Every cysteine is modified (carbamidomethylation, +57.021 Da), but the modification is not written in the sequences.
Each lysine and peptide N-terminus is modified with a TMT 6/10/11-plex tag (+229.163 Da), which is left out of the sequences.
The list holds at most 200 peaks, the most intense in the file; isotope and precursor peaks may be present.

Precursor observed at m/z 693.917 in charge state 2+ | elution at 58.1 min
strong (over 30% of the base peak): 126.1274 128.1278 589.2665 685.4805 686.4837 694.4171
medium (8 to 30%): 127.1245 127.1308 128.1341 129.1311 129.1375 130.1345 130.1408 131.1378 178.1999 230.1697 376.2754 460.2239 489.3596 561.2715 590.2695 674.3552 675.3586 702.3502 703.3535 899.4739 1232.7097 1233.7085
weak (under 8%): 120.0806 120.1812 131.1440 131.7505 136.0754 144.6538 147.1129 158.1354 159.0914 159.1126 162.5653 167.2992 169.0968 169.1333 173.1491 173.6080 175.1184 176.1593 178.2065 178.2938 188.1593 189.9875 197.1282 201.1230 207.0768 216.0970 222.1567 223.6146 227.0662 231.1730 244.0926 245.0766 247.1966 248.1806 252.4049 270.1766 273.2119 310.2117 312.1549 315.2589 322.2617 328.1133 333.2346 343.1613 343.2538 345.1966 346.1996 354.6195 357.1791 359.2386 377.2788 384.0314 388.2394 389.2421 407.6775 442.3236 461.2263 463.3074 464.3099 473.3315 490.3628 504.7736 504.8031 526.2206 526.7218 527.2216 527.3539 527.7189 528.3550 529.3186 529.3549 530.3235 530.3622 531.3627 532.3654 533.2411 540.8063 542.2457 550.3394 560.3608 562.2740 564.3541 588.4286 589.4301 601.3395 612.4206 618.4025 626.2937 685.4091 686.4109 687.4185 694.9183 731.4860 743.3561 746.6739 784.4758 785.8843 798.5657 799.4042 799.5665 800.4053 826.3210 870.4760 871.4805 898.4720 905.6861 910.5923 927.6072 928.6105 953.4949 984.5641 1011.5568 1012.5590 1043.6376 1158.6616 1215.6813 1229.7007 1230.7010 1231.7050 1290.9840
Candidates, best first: {"DDEIPVLK": "secure, 99%"}
Molecular formula: C57[13C]8H109N11[15N]2O19
Calculated mass: 1385.8172 Da
Explained intensity: 57%
Backbone bonds with an ion: 7 of 7
From protein: Eukaryotic translation initiation factor 5B (Eif5b, Q05D44)
Position in protein: 949-956
Taxon: Mus musculus
Neutral mass: 1385.819 Da
Order not shown by the fragments: none
Ions assigned: 589.2665 b3; 128.1278 tag reporter; 685.4805 y4; 126.1274 tag reporter; 376.2754 y1; 590.2695 b3 isotope; 230.1697 intact tag; 130.1345 tag reporter; 127.1308 tag reporter; 460.2239 b2; 702.3502 b4; 128.1341 tag reporter; 129.1375 tag reporter; 489.3596 y2; 129.1311 tag reporter; 130.1408 tag reporter; 561.2715 a3; 674.3552 a4; 131.1378 tag reporter; 127.1245 tag reporter; 675.3586 a4 isotope; 490.3628 y2 isotope; 377.2788 y1 isotope; 461.2263 b2 isotope; 345.1966 b1; 685.4091 precursor-17^2+; 562.2740 a3 isotope; 898.4720 b6; 231.1730 intact tag isotope; 799.4042 b5; 197.1282 internal PV; 798.5657 y5; 1011.5568 b7; 169.1333 internal PV-28; 245.0766 internal DE; 346.1996 b1 isotope; 588.4286 y3; 870.4760 a6; 310.2117 internal IPV; 927.6072 y6; 131.1440 tag reporter; 227.0662 internal DE-18; 589.4301 y3 isotope

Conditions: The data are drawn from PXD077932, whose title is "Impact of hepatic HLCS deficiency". Derived from Mus musculus. Sample conditions: run type: fraction series; material: liver; genotype: Hlcs floxed; time: 24 h fasted; tmt mix: eGFP-injected control and iCre-injected Hlcs liver knockout; fraction: 17. Enzymatic digestion was performed using trypsin. The fragmentation method was HCD, and the measurements were made on Orbitrap Fusion Lumos.